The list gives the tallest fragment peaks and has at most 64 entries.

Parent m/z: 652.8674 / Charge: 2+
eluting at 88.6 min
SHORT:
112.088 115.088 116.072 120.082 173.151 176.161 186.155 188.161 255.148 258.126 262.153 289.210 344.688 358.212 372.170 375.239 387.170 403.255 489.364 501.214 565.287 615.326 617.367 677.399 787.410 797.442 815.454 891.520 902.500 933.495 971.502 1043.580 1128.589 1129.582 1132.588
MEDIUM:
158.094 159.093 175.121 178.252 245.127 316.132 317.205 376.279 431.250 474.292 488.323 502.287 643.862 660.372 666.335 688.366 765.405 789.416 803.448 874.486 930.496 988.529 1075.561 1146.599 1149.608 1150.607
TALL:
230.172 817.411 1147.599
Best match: [TMT6plex]-SNAWEILSR, 99%
Mods: a TMT 6/10/11-plex tag on the N-terminus | Chemical formula: C55[13C]4H94N15[15N]O17 | Precursor error: +8.8 ppm | Cleavages seen: 8 of 8 | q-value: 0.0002 | Protein: Flagellar biosynthesis protein FlhA (flhA, B8FTQ1)
Interpreted peaks: b5 (817.41), tag ion (230.17), y1 (175.12), b3 (502.29), b6 (930.50), b4 (688.37), y4 (488.32), Imm-W (159.09), b2 (431.25), y2-NH3 (245.13), a5 (789.42), y1-NH3 (158.09), y8 (988.53), a3 (474.29), precursor-H2O++ (643.86), a4 (660.37), b1 (317.21), WE internal (316.13), y6 (803.45), y7 (874.49), y2 (262.15), b7 (1043.58), a1 (289.21), y3-NH3 (358.21), y3 (375.24), y5 (617.37), a6 (902.50), AWE internal (387.17), NAWE internal (501.21), a2 (403.26), Imm-R-NH3 (112.09), NAW internal (372.17), y8-NH3 (971.50), AW internal (258.13)
Probable co-eluting peptide: [TMT6plex]-YGDTVVSAFATGSAQPR/3 at m/z 652.68, with b3 (565.29), y6 (615.33), b4 (666.34), b5 (765.41), y8 (787.41)

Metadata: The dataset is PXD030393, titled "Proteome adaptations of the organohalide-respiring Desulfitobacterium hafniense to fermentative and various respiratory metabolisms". Sampled organism(s): Desulfitobacterium hafniense DCB-2. The proteins had been digested by trypsin. Spectra from Orbitrap Fusion Lumos, fragmentation method HCD.